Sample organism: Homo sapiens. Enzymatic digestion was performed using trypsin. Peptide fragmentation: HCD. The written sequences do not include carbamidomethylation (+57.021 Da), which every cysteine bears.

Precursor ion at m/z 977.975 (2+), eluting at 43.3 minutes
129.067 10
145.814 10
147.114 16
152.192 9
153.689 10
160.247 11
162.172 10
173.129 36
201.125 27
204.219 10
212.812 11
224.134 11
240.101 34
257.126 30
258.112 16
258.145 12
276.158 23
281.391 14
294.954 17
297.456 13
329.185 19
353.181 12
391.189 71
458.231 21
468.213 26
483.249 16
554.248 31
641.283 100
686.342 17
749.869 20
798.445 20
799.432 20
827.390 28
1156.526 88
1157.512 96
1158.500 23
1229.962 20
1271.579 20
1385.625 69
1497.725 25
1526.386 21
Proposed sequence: SLQQ[Deamidated]LDISQNSVSYDEK
Confidence: very likely, 95%
PTMs: deamidation on Q4 | Theoretical neutral mass: 1953.9167 Da | Bonds covered: 11 of 16 | Neutral mass: 1953.935 Da
What each peak is:
- 147.114: y1
- 173.129: a2
- 201.125: b2
- 258.112: int(QQ[Deamidated])
- 258.145: y2-H2O
- 276.158: y2
- 329.185: b3
- 391.189: y3
- 458.231: b4
- 554.248: y4
- 641.283: y5
- 686.342: b6
- 799.432: b7
- 827.390: y7
- 1156.526: y10
- 1497.725: y13